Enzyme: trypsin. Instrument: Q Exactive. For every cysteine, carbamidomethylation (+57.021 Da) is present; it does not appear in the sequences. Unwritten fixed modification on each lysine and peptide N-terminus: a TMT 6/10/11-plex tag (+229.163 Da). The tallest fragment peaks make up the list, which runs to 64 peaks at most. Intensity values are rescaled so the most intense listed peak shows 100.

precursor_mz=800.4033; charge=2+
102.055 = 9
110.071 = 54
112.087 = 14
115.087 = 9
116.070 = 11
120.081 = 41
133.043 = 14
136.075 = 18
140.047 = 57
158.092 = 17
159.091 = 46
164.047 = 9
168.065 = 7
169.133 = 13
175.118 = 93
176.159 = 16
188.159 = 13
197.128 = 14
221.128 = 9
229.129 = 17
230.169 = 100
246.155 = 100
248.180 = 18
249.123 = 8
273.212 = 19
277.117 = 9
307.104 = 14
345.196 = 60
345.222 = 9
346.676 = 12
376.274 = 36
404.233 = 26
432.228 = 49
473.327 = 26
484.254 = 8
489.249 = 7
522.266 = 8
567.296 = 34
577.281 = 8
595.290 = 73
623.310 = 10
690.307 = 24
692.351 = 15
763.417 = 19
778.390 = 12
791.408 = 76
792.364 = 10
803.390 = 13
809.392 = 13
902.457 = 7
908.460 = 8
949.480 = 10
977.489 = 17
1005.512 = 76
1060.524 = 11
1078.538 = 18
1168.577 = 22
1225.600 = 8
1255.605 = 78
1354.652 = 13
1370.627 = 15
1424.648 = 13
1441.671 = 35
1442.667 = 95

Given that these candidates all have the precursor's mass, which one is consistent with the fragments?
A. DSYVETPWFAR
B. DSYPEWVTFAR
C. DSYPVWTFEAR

The peptide is DSYPVWTFEAR (C). Counting the matched b and y ions gives 9 for A, 11 for B and 17 for C.

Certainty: firm
Labelled peaks: [(102.055, "imm E"), (112.087, "imm R-NH3"), (120.081, "imm F"), (136.075, "imm Y"), (158.092, "y1-NH3"), (159.091, "imm W"), (169.133, "internal-PV-CO"), (175.118, "y1"), (197.128, "internal-PV"), (221.128, "internal-TF-CO"), (229.129, "y2-NH3"), (230.169, "whole tag"), (246.155, "y2"), (249.123, "internal-TF"), (277.117, "internal-FE"), (345.196, "b1"), (404.233, "a2"), (432.228, "b2"), (484.254, "internal-PVWT"), (522.266, "y4"), (567.296, "a3"), (577.281, "b3-H2O"), (595.290, "b3"), (623.310, "y5"), (763.417, "a5"), (791.408, "b5"), (792.364, "y6-NH3"), (809.392, "y6"), (908.460, "y7"), (977.489, "b6"), (1005.512, "y8"), (1060.524, "b7-H2O"), (1078.538, "b7"), (1168.577, "y9"), (1225.600, "b8"), (1255.605, "y10"), (1354.652, "b9")]